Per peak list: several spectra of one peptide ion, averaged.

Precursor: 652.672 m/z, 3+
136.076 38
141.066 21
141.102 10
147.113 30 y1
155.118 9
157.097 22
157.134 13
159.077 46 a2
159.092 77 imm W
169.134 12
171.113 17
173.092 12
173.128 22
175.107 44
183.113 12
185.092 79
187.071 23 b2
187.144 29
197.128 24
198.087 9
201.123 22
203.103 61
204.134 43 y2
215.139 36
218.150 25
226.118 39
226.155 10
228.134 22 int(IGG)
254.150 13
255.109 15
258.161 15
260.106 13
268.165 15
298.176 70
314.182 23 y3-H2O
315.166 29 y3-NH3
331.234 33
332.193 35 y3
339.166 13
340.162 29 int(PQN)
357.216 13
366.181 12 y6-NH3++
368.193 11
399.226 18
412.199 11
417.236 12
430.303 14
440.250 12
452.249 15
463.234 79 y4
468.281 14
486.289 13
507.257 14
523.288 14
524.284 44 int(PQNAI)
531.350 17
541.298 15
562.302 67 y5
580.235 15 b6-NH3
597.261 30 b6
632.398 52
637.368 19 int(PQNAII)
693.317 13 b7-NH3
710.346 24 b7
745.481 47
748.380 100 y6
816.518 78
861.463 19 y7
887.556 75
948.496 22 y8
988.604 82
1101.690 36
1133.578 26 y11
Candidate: DAPQNAIIGGASLWVMQGK
Match confidence: almost certain
Modifications: none; Chemical formula: C86H138N24O26S; Calculated monoisotopic mass: 1954.9935 Da; Share of listed intensity explained: 39%; Bond coverage: 12 of 18; Organism: Escherichia coli

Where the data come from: The sample was taken from Escherichia coli. Precursors were fragmented using HCD.